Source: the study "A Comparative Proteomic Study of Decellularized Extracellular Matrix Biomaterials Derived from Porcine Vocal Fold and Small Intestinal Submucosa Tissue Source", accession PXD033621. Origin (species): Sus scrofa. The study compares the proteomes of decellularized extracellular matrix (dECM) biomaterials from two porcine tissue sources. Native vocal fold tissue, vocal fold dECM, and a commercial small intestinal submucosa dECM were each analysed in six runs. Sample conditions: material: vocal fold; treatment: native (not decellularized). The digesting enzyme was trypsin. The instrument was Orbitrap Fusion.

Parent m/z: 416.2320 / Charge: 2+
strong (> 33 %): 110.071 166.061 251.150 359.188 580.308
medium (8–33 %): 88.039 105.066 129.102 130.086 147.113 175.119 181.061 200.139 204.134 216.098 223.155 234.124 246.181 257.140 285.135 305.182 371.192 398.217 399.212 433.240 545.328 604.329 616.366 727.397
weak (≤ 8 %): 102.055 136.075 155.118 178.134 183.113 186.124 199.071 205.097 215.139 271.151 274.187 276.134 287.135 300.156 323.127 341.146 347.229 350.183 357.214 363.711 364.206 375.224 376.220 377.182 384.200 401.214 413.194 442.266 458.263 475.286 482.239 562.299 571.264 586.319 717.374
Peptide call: IHFGATGK selected as M+1 [0.90]
PTMs: none
Molecular formula: C38H59N11O10
Calculated monoisotopic mass: 829.4446 Da
Intensity explained: 58%
Cleavages seen: 7 of 7
Precursor neutral mass: 830.449 Da (M+1 peak)
Order taken from the database: none
Peak assignments:
y7++: 359.188
y6: 580.308
b2: 251.150
immonium H: 110.071
y1-H2O: 129.102
y5: 433.240
y1: 147.113
y2: 204.134
y3: 305.182
a2: 223.155
y1-NH3: 130.086
b3: 398.217
internal HF: 285.135
internal HF-CO: 257.140
y2-H2O: 186.124
y4: 376.220
y6-H2O: 562.299
y7: 717.374
internal FGA: 276.134
internal FGAT: 377.182
y7-H2O++: 350.183
internal FG: 205.097
internal HFGA: 413.194
Likely co-fragmented peptide: SQAGIEVK (2+), giving b2 216.098, y2 246.181, b3 287.135, y3 375.224, y5 545.328, y6 616.366